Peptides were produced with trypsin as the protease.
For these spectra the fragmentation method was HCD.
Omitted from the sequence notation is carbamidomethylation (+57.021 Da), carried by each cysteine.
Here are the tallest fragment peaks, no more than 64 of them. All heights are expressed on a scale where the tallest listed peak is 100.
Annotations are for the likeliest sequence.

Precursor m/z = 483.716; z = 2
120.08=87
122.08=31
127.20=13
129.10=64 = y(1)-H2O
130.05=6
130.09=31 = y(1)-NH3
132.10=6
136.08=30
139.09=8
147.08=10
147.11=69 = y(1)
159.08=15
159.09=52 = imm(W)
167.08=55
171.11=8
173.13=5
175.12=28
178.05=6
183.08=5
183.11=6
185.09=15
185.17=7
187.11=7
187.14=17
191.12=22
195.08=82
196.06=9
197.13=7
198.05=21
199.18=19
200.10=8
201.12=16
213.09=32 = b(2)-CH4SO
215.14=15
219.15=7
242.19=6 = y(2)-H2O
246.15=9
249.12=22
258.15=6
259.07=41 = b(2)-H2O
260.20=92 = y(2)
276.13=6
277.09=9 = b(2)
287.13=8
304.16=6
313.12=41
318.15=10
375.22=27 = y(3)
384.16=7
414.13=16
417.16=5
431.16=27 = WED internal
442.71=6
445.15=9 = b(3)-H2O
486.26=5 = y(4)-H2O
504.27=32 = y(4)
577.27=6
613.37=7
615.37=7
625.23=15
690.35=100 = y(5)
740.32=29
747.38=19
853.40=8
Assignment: EM(+15.99)WEDIK
Chance of being right: 0.99
Runners-up: none
Modified residues: oxidation on M2; Molecular formula: C42H63N9O15S; Monoisotopic mass: 965.4164 Da; Bonds covered: 5 of 6; Precursor neutral mass: 965.417 Da; Order not shown by the fragments: E1-M2